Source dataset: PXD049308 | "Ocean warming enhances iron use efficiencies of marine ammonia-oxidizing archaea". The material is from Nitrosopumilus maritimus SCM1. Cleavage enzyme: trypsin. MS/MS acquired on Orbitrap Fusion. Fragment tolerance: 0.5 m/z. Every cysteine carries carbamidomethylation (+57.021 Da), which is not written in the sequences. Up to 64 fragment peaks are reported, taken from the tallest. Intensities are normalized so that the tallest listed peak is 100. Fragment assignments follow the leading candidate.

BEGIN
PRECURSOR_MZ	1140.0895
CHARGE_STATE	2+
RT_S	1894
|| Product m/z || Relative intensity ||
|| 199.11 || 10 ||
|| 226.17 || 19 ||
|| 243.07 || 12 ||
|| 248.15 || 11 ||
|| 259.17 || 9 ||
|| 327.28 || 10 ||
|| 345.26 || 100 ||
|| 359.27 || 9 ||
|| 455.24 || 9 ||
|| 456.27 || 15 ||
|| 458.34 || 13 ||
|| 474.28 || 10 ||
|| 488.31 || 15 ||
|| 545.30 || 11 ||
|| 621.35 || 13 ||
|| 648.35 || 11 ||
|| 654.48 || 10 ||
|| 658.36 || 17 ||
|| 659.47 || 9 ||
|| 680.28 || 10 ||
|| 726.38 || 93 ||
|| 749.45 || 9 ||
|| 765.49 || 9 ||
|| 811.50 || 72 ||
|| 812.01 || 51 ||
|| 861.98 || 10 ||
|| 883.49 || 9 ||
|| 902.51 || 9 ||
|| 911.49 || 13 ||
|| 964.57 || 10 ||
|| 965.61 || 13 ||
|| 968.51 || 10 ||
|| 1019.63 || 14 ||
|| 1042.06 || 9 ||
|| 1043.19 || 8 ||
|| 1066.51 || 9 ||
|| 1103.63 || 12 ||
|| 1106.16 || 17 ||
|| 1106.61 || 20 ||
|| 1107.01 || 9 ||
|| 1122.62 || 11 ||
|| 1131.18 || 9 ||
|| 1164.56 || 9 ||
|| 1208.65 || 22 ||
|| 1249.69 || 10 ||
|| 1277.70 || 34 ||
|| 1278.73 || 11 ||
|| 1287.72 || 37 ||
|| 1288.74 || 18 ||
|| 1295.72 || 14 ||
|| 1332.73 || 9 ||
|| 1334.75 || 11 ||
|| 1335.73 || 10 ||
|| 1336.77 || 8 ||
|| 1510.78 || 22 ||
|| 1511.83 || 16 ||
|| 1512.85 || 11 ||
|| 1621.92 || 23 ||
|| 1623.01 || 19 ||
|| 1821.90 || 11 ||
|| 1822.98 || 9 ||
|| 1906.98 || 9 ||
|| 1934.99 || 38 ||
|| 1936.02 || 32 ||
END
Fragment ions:
y2 248.15
y3 345.26
y4 458.34
y6 654.48
y14 1621.92
y14(2+) 811.50
b2 243.07
b4 456.27
b6 658.36
b8 911.49
b15(2+) 861.98
b16 1821.90
b17 1934.99
y3-18 327.28
b2-17 226.17
a8 883.49
a13 1510.78
a17 1906.98
precursor-18(2+) 1131.18
b6 13C 659.47
y14 13C 1623.01
b16 13C 1822.98
b17 13C 1936.02
Proposed sequence: IEVNSDPRPGYYFSPVIPTK
Conf.: probable, 90%
Modified residues: none
Calculated mass: 2278.1634 Da
Matched intensity: 44%
Bonds covered: 9 of 19
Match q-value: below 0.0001
Protein's organism: Nitrosopumilus maritimus
Neutral mass: 2278.164 Da
Residues whose order the peaks leave open: I1-E2, V3-N4, S5-D6, P7-R8, P9-S14, T19-K20